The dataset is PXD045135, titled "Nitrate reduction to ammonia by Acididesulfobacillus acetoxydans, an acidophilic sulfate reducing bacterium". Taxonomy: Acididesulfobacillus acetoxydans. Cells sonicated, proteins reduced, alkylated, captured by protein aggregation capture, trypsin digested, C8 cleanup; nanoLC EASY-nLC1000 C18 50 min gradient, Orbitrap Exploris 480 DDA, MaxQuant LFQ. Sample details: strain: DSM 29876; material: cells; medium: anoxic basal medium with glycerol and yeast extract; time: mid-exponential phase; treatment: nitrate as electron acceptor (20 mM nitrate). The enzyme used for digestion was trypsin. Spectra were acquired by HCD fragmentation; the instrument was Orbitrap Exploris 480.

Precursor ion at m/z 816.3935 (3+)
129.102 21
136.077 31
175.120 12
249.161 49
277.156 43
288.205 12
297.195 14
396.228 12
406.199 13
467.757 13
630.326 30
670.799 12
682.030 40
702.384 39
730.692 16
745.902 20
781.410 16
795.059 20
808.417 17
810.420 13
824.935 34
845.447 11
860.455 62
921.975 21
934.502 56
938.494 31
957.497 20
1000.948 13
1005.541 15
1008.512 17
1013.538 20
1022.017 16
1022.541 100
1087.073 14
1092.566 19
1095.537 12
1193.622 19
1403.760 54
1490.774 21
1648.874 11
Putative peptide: AGEM[+15.9949]EAVQHLEEVYENKGEIR (prob. 0.99)
Monoisotopic mass: 2446.1435 Da | Precursor error: +6.2 ppm | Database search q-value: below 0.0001 | Precursor neutral mass: 2446.159 Da | Order not shown by the fragments: A1-E3, V7-Q8, H9-E12, E15-E19
Explained peaks: Imm-Y (136.077) | y(1) (175.120) | y(2) (288.205) | b(12)++ (670.799) | y(18)+++ (730.692) | prec-CH4SO+++ (795.059) | y(13)++ (808.417) | y(7) (845.447) | y(15)++ (921.975) | y(16)++ (957.497) | y(8) (1008.512) | y(17)++ (1022.017) | y(18)++ (1095.537)
Further peaks fit a co-eluting peptide: YLEPAGVASASPLTSAPEEKLYR (3+), giving b(2) (277.156) | b(3) (406.199) | y(7) (934.502) | y(8) (1005.541) | y(10) (1193.622) | y(12) (1403.760) | y(15) (1648.874)